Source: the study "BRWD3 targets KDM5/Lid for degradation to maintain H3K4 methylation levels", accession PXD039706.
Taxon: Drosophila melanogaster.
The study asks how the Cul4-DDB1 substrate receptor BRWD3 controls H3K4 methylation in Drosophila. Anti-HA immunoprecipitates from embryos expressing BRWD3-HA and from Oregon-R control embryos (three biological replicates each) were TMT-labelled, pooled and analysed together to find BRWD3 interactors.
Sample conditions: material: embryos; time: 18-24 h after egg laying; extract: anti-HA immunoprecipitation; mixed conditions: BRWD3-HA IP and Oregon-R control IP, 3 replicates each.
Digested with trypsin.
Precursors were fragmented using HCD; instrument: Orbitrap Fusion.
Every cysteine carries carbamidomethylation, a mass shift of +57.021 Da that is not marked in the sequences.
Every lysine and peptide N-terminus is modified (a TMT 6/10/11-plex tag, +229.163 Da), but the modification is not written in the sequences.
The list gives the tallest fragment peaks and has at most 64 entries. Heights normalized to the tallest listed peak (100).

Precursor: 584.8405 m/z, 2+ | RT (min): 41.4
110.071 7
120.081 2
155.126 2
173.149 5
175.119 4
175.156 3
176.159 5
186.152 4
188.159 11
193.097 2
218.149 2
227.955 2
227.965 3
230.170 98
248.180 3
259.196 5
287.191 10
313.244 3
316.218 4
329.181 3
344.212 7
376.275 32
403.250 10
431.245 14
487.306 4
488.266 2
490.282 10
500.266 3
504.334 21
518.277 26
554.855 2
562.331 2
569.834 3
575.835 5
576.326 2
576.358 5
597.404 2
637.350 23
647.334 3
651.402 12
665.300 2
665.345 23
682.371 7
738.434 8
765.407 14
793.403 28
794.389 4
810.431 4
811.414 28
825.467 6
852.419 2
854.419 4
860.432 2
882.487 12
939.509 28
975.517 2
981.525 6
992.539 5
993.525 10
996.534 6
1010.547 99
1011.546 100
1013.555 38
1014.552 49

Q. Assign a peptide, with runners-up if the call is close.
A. GGSSFQK
ID confidence: 99%

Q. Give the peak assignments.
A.
y1 +K 376.275
y2 +Q 504.334
y3 +F 651.402
y4 +S 738.434
y5 +S 825.467
y6 +G 882.487
b1 +G 287.191
b2 +G 344.212
b3 +S 431.245
b4 +S 518.277
b5 +F 665.345
b6 +Q 793.403
y2-NH3 487.306
b4-H2O 500.266
b5-H2O 647.334
a1 259.196
a2 316.218
a3 403.250
a4 490.282
a5 637.350
a6 765.407
precursor-H2O++ 575.835
precursor-NH3++ 576.326
Imm-F 120.081
cleaved tag 230.170

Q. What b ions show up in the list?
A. b1, b2, b3, b4, b5 and b6.

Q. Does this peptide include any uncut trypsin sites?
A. None.

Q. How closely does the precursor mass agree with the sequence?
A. Using the theoretical m/z of 584.8400, one obtains an error of +0.9 ppm.